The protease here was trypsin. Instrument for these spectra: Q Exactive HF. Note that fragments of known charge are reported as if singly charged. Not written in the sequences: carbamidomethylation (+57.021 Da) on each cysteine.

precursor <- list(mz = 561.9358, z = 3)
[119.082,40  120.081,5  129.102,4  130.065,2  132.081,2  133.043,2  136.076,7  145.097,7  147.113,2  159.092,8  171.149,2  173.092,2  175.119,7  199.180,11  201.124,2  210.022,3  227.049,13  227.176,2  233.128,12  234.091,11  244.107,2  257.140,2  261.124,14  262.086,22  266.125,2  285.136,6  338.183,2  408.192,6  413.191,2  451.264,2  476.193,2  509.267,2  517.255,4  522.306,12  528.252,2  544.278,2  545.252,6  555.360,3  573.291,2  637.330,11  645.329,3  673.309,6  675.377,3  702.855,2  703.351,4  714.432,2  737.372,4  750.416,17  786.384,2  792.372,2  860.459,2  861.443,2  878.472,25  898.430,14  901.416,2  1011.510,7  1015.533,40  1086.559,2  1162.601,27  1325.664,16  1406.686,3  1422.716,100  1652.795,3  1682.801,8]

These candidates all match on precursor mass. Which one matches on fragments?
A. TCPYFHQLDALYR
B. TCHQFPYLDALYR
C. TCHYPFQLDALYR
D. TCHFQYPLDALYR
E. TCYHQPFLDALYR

A
Matched b and y ions by option: 12 for A, 8 for B, 9 for C, 8 for D and 8 for E.

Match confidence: 99%
Matched peaks:
m/z 120.081: immonium F
m/z 133.043: immonium C(cam)
m/z 136.076: immonium Y
m/z 175.119: y1
m/z 233.128: int PY-CO
m/z 234.091: a2
m/z 257.140: int FH-CO
m/z 261.124: int PY
m/z 262.086: b2
m/z 266.125: int HQ
m/z 285.136: int FH
m/z 338.183: y2
m/z 408.192: int PYF
m/z 413.191: int FHQ
m/z 451.264: y3
m/z 522.306: y4
m/z 528.252: y12+++
m/z 545.252: int PYFH
m/z 573.291: y9-NH3++
m/z 637.330: y5
m/z 673.309: int PYFHQ
m/z 702.855: y11-H2O++
m/z 703.351: y11-NH3++
m/z 750.416: y6
m/z 860.459: y7-H2O
m/z 861.443: y7-NH3
m/z 878.472: y7
m/z 1015.533: y8
m/z 1162.601: y9
m/z 1325.664: y10
m/z 1422.716: y11